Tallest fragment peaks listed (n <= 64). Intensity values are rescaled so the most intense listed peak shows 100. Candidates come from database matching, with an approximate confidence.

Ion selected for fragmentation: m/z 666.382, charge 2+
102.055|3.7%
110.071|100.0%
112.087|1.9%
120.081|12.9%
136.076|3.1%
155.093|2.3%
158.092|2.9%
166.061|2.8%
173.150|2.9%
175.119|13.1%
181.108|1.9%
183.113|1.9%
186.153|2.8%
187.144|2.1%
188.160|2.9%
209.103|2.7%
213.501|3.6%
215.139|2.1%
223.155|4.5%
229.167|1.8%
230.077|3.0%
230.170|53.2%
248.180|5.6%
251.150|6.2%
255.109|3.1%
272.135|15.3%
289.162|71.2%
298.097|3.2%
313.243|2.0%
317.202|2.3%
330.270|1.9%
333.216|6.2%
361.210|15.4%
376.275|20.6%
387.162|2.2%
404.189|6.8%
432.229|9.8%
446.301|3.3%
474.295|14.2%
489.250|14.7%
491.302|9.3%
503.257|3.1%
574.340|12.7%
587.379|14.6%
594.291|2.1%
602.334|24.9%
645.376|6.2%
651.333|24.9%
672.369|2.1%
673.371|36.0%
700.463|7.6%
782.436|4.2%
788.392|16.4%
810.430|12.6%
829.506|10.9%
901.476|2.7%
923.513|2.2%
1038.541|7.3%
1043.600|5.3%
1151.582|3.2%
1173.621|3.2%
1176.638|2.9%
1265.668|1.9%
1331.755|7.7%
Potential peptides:
- [+229.1629]-MILLEVN[+0.9840]NR (confidence 99%)
Bond coverage: 8 of 8
Protein match: Actin-related protein 2/3 complex subunit 2 (ARPC2, O15144)
Residues: 1-9
Taxon: Homo sapiens
Labelled peaks: Imm-E (102.055) | Imm-R-NH3 (112.087) | y1-NH3 (158.092) | y1 (175.119) | intact tag (230.170) | y2-NH3 (272.135) | y2 (289.162) | a1 (333.216) | b1 (361.210) | y3-NH3 (387.162) | y3 (404.189) | a2 (446.301) | b2 (474.295) | y4 (503.257) | b3 (587.379) | b4 (700.463) | b5 (829.506) | b7 (1043.600) | precursor (1331.755)

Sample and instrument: Source species: Homo sapiens. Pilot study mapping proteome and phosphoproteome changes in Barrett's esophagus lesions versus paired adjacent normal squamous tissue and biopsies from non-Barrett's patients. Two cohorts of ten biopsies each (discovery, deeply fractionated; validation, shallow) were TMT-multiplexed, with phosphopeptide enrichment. Sample details: material: esophageal biopsy; multiplexed: Barrett's esophagus, paired adjacent normal and non-Barrett's control biopsies. Digestion of the proteins employed trypsin. Acquisition instrument: Q Exactive HF-X. Note that fragments of known charge are reported as if singly charged.